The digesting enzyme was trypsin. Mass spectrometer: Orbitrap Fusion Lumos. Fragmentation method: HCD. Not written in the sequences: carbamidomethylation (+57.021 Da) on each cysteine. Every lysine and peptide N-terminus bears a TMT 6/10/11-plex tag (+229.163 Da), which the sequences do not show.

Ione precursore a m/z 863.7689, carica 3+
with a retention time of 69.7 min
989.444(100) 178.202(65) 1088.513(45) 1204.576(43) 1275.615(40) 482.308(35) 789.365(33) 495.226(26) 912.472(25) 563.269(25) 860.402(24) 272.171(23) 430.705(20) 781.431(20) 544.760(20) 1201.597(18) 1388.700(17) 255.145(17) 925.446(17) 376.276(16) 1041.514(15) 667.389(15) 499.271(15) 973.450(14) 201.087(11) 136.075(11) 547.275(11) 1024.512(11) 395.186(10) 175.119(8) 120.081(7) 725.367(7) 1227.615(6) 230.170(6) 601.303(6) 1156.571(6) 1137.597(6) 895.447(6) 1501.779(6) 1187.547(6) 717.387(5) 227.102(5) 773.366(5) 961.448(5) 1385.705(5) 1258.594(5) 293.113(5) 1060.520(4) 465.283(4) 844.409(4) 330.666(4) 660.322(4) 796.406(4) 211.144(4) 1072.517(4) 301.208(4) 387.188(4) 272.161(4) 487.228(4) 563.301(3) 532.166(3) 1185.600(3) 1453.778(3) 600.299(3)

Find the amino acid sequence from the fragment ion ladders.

The precursor ion (m/z 863.7689, charge 3+) has a neutral mass of 2588.285 Da.

From a start of water plus a proton (19.018), the y ions read from the C-terminal end:
y1 175.119: +156.101 = R
y2 272.171: +97.052 = P
y4 482.308: +210.137 = possibly L/I + P (order not shown)
y6 667.389: +185.081 = possibly A + N, or G + Q (order not shown)
y7 781.431: +114.042 = N
y8 912.472: +131.041 = M
y9 1041.514: +129.042 = E
y10 1204.576: +163.062 = Y
y11 1275.615: +71.039 = A
y12 1388.700: +113.085 = L/I
y13 1501.779: +113.079 = L/I
Between the last y ion and the whole peptide (MH+): 1087.51 = an unassigned stretch

b ions in order from the N-terminus, measured from a proton (1.007):
b1 301.208: +300.201 = A with the terminal +229.16
b3 563.269: +262.061 = possibly D + M(+15.99), or M + M (order not shown)
b4 660.322: +97.053 = P
b5 789.365: +129.043 = E
b6 860.402: +71.037 = A
b7 989.444: +129.042 = E
b8 1088.513: +99.069 = V
b9 1201.597: +113.084 = L/I
b11 1385.705: +184.108 = possibly A + L/I (order not shown)

So far the sequence reads A<gap 262.061>PEAEVLLAYEMN<gap 185.081><gap 210.137>PR, with masses in place of the unread parts. I and L are not distinguished.

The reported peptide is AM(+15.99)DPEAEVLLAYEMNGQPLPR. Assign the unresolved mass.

- M(+15.99)D: calculated 262.062, observed 262.061
- GQ: calculated 185.080, observed 185.081
- PL: calculated 210.137, observed 210.137
Whole peptide: calculated 2588.282 Da, measured 2588.285.

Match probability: 99%
Peak assignments: b(7) = 989.444 | b(8) = 1088.513 | y(10) = 1204.576 | y(11) = 1275.615 | y(4) = 482.308 | b(5) = 789.365 | y(8) = 912.472 | b(3) = 563.269 | b(6) = 860.402 | y(2) = 272.171 | y(7) = 781.431 | b(9) = 1201.597 | y(12) = 1388.700 | y(2)-NH3 = 255.145 | b(7)-CH4SO = 925.446 | y(9) = 1041.514 | y(6) = 667.389 | b(3)-CH4SO = 499.271 | EA internal = 201.087 | immonium Y = 136.075 | b(8)-CH4SO = 1024.512 | y(1) = 175.119 | b(5)-CH4SO = 725.367 | intact tag = 230.170 | b(9)-CH4SO = 1137.597 | y(8)-NH3 = 895.447 | y(13) = 1501.779 | y(10)-NH3 = 1187.547 | PE internal = 227.102 | a(7) = 961.448 | b(11) = 1385.705 | y(11)-NH3 = 1258.594 | YE internal = 293.113 | a(8) = 1060.520 | y(4)-NH3 = 465.283 | b(4) = 660.322 | b(6)-CH4SO = 796.406 | PL internal = 211.144 | b(1) = 301.208